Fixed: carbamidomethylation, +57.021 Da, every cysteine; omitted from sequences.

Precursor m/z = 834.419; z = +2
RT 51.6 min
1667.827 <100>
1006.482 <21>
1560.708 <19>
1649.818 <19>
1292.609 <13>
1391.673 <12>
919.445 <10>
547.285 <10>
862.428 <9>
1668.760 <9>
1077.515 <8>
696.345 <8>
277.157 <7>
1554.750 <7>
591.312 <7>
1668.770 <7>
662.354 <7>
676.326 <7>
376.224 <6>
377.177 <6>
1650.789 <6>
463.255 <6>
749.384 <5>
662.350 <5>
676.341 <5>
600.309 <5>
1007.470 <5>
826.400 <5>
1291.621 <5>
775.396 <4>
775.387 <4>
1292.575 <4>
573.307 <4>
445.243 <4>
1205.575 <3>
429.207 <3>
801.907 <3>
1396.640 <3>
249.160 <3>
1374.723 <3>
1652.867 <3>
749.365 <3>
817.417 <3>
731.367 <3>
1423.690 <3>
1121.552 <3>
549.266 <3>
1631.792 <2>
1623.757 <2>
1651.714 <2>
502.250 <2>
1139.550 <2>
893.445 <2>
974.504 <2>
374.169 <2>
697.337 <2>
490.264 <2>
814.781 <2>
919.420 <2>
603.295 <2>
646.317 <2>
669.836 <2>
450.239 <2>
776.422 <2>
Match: IYVSQASGSVEGLDSR
Chance of being right: 0.99
Other possibilities: none
Mods: none | Chemical formula: C70H114N20O27 | Theoretical neutral mass: 1666.8162 Da | Backbone bonds with an ion: 13 of 15 | Measured neutral mass: 1666.823 Da
Fragment ions: 249.160 (a2) | 277.157 (b2) | 374.169 (internal SQAS) | 376.224 (b3) | 377.177 (y3) | 445.243 (b4-H2O) | 463.255 (b4) | 490.264 (y4) | 547.285 (y5) | 573.307 (b5-H2O) | 591.312 (b5) | 603.295 (y12 2+) | 662.350 (b6) | 676.326 (y6) | 696.345 (y14 2+) | 731.367 (b7-H2O) | 749.384 (b7) | 775.396 (y7) | 862.428 (y8) | 893.445 (b9) | 919.445 (y9) | 974.504 (b10-H2O) | 1006.482 (y10) | 1077.515 (y11) | 1121.552 (b11) | 1205.575 (y12) | 1292.609 (y13) | 1391.673 (y14) | 1554.750 (y15) | 1667.827 (parent)

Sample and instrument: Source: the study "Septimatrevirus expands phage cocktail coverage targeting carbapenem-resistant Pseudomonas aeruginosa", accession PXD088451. Digestion of the proteins employed trypsin. Measurements were performed with timsTOF HT as the instrument.